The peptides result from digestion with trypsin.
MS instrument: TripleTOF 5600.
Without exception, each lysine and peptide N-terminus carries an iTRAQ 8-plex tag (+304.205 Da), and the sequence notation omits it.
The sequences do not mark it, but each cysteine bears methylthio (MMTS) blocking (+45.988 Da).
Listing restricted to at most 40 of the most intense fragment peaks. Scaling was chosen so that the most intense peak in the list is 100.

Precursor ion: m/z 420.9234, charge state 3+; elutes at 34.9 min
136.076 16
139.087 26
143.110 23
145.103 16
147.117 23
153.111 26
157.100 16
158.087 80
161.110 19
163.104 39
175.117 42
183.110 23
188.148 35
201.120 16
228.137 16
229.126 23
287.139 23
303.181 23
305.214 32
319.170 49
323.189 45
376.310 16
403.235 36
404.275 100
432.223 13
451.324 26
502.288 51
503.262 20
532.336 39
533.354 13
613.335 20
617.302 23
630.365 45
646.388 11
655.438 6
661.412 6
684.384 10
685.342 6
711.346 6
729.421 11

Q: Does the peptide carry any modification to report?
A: No.

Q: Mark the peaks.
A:
mz,ion
175.117,y1 +R
403.235,y3 +VE
502.288,y4 +V
630.365,y5 +Q
729.421,y6 +V
404.275,b1 +V
532.336,b2 +Q
287.139,y2-NH3
613.335,y5-NH3

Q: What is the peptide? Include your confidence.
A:
1) VQVQVVER	0.98